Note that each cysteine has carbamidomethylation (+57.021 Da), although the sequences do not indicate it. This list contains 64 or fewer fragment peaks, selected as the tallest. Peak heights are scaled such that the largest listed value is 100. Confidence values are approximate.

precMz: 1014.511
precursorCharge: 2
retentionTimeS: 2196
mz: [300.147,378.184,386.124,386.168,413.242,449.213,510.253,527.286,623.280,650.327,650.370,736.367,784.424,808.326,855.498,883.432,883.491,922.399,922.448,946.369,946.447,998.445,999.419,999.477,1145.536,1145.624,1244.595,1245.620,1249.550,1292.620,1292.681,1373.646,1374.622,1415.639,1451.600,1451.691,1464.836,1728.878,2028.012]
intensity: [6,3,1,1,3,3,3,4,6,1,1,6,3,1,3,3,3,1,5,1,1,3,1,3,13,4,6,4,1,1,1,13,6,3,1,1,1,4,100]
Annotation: 378.184 = y3, 449.213 = y4, 623.280 = y6, 736.367 = y7, 883.432 = y8, 998.445 = y9, 1145.536 = y10, 1244.595 = y11, 1373.646 = y12, 1728.878 = y15, 922.448 = y16^2, 413.242 = b4, 527.286 = b5, 784.424 = b7, 883.491 = b8, 510.253 = b5-17, 855.498 = a8, 2028.012 = parent
Ranked matches:
#1 AIDLNKEVFDFLSSACAK, probability 99%
Mods: only the fixed ones
Chemical formula: C90H142N22O29S
Calculated monoisotopic mass: 2027.0034 Da
Residues whose order the peaks leave open: A1-I2, C16-K18

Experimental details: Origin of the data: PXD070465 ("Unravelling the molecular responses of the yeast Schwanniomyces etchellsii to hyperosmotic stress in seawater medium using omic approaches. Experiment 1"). Sample details: organism: Schwanniomyces etchellsii; strain: CECT 11406; material: yeast cells. Proteins were subjected to digestion with trypsin. The mass spectrometer used for acquisition was TripleTOF 6600+.